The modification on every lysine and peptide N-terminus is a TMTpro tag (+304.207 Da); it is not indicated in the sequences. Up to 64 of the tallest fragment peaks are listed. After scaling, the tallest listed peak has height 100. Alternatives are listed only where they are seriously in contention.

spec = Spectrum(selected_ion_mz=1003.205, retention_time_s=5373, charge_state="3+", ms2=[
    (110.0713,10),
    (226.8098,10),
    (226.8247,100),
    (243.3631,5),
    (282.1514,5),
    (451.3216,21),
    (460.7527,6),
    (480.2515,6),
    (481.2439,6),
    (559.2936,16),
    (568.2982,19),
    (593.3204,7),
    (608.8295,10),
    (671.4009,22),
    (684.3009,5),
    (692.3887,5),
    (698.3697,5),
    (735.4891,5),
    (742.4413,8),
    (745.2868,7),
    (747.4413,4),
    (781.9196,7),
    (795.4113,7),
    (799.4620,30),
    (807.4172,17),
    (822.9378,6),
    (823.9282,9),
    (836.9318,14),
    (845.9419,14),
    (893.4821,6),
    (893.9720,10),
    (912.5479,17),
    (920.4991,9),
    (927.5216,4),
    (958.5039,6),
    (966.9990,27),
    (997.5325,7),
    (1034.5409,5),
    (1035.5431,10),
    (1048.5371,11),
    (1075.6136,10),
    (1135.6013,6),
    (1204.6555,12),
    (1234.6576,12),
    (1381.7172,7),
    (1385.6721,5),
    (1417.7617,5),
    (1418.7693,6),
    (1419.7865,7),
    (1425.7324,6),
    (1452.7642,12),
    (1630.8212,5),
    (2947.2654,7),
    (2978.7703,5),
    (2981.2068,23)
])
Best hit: SSNVDLNTVFAHTIEYIGAGYK 0.99
Modified residues: only the fixed ones
Molecular formula: C124[13C]14H213N29[15N]4O41
Calculated monoisotopic mass: 3006.5948 Da
Matched intensity: 52%
Protein: VWFA domain-containing protein (Bd0625, Q6MQ58)
Protein positions: 165-186
Species: Bdellovibrio bacteriovorus
Labelled peaks:
110.0713 imm. H
451.3216 y1
593.3204 b3
671.4009 y3
692.3887 b4
742.4413 y4
795.4113 b12++
799.4620 y5
807.4172 b5
836.9318 b13-H2O++
845.9419 b13++
893.4821 b14-H2O++
893.9720 b14-NH3++
912.5479 y6
920.4991 b6
958.5039 b15-NH3++
966.9990 b15++
997.5325 prec-NH3+++
1034.5409 b7
1035.5431 y16-H2O++
1048.5371 b16++
1075.6136 y7
1135.6013 b8
1204.6555 y8
1234.6576 b9
1381.7172 b10
1418.7693 y10
1452.7642 b11

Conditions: Taxonomy: Bdellovibrio bacteriovorus HD100. Sample conditions: strain: HD100 and K-12 MG1655; material: cell pellet; genotype: wild type; medium: Ca/HEPES buffer. Peptides were produced with trypsin as the protease. Measured on Orbitrap Fusion Lumos.